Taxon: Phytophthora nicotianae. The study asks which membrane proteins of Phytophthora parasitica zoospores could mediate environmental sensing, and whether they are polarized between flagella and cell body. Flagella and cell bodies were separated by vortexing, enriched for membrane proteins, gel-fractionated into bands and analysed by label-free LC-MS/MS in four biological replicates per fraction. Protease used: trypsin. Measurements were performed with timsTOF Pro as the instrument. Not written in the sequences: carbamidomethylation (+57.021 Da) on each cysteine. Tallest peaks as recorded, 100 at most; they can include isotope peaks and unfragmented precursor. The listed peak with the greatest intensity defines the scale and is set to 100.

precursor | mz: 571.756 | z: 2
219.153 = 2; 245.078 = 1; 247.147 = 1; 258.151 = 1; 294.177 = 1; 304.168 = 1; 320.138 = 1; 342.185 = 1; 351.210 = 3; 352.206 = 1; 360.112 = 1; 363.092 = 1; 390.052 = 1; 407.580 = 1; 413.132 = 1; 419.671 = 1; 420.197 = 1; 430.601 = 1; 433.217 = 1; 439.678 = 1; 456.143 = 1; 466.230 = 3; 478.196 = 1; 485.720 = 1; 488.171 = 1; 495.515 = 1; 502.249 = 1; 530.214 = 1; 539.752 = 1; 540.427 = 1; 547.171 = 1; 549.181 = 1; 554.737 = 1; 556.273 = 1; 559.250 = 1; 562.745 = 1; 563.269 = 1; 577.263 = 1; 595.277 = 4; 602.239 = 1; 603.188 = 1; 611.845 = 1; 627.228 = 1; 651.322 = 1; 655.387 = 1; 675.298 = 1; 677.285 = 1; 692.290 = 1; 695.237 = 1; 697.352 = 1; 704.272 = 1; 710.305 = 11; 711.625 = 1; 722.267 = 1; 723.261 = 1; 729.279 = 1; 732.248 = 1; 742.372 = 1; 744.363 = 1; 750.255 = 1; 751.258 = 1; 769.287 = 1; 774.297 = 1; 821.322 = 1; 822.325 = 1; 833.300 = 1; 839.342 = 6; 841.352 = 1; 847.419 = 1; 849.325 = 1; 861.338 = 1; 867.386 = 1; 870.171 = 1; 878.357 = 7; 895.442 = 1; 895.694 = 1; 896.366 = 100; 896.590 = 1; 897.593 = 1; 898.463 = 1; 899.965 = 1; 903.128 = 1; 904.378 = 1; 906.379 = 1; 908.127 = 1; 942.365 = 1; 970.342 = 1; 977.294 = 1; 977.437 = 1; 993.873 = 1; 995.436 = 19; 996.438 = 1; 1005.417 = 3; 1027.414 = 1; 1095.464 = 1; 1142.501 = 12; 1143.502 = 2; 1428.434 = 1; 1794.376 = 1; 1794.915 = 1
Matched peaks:
m/z 294.177: y2 +FK
m/z 351.210: y3 +G
m/z 466.230: y4 +N[Deamidated]
m/z 595.277: y5 +E
m/z 710.305: y6 +D
m/z 839.342: y7 +E
m/z 896.366: y8 +G
m/z 995.436: y9 +V
m/z 247.147: b2 +FV
m/z 304.168: b3 +G
m/z 433.217: b4 +E
m/z 677.285: b6 +DE
m/z 849.325: b8 +N[Deamidated]G
m/z 577.263: y5-18
m/z 692.290: y6-18
m/z 821.322: y7-18
m/z 878.357: y8-18
m/z 439.678: y8-18^2+
m/z 977.437: y9-18
m/z 774.297: b7-18
m/z 219.153: a2
m/z 562.745: prec-18^2+
m/z 1142.501: prec
m/z 245.078: internal-ED
m/z 822.325: y7-18 iso1
m/z 996.438: y9 iso1
m/z 1143.502: prec iso1
Best candidate: FVGEDEN[Deamidated]GFK 0.98
Mods: deamidation on N7
Chemical formula: C51H71N11O19
Monoisotopic mass: 1141.4928 Da
Explained intensity: 85%
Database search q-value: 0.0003
Protein match: NADH dehydrogenase [ubiquinone] 1 alpha subcomplex subunit 12 (AM587_10006796, W2LRD3)
Protein's organism: Phytophthora nicotianae
Observed mass: 1141.497 Da